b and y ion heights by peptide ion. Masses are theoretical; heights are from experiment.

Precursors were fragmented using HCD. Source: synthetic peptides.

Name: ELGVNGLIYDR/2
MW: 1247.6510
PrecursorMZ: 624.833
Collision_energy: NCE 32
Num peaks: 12
175.119 26 y1
243.134 16 b2
290.146 10 y2
300.155 21 b3
399.224 3 b4
453.209 43 y3
566.293 48 y4
679.377 13 y5
736.399 53 y6
850.442 100 y7
949.510 9 y8
1006.532 59 y9

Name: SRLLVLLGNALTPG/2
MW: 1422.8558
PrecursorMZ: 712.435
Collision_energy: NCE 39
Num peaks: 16
173.092 100 y2
244.140 2 b2
274.140 12 y3
357.224 2 b3
398.276 2 b7^2+
470.309 5 b4
483.808 1 b9^2+
519.327 13 b10^2+
569.377 13 b5
682.461 23 b6
795.545 10 b7
852.567 10 b8
966.609 15 b9
1037.647 20 b10
1150.731 7 b11
1251.778 8 b12

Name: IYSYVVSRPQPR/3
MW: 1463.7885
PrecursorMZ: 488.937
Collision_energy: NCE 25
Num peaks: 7
277.155 10 b2
364.187 1 b3
420.246 3 y7^2+
469.780 5 y8^2+
551.312 8 y9^2+
594.828 100 y10^2+
676.359 34 y11^2+